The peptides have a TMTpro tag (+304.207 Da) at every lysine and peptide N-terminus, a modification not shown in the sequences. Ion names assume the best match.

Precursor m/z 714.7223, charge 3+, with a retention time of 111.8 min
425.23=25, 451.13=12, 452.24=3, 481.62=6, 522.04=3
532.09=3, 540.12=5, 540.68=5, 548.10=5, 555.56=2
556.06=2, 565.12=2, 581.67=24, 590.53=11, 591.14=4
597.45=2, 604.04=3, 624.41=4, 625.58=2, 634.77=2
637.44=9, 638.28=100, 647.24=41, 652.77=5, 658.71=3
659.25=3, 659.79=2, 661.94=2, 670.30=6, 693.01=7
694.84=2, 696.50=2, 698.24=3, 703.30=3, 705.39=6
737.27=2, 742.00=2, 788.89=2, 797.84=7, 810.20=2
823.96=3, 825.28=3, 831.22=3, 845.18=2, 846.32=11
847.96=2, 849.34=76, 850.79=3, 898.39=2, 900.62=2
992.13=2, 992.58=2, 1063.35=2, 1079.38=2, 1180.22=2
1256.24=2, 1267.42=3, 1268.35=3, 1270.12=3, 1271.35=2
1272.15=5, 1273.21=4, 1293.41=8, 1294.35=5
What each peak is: {"451.13": "y1 +K", "849.34": "y5", "425.23": "y5++", "590.53": "b8++", "647.24": "b9++ +L", "638.28": "b9-H2O++", "581.67": "y8++ or b8-H2O++", "637.44": "y3 or y9-H2O++", "846.32": "b13++ or y13++"}
Matches:
* M(+15.99)LAQSEVTLPDDAK | confident
Molecular formula: C80[13C]14H158N18[15N]4O31S
Calculated monoisotopic mass: 2141.1535 Da
Intensity explained: 64%
Bonds covered: 3 of 13
Observed mass: 2141.145 Da
Order not shown by the fragments: M1-T8, P10-A13

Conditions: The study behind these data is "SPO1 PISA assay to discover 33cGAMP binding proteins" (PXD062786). The sample material stems from Bacillus phage SPO1. Conditions of this sample: material: phage-infected cell lysate; extract: soluble protein after heat treatment (PISA); multiplexed conditions: buffer control, 3′3′-cGAMP 200 µM, 3′3′-cGG 200 µM; heat gradient 48–58 °C. The digesting enzyme was trypsin. Fragmentation by CID; spectra measured on Orbitrap Eclipse. Fragment m/z values are accurate only to about 0.5.